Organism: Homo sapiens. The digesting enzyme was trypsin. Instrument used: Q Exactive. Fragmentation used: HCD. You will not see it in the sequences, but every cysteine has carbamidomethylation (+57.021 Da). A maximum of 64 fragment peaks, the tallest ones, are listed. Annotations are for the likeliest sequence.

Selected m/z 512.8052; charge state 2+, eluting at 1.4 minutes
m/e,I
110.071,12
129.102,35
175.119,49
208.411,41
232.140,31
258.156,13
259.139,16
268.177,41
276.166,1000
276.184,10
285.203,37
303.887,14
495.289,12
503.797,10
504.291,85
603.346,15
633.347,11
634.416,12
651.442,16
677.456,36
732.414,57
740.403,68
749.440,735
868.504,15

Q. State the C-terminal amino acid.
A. Arginine, written R.

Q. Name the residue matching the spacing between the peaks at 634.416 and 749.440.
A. Gap: 115.024 | Match: aspartate (D) | Residue mass: 115.027

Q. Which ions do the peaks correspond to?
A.
- y1, 175.119
- y2, 276.166
- y5, 603.346
- y6, 740.403
- b2, 285.203
- b4^2, 268.177
- b5, 634.416
- b6, 749.440
- y2-H2O, 258.156
- y2-NH3, 259.139
- b6-NH3, 732.414
- precursor-H2O^2, 503.797
- precursor-NH3^2, 504.291
- imm. H, 110.071

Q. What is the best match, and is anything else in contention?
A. KRHIVDTR
Chance of being right: 0.99
Could also be: none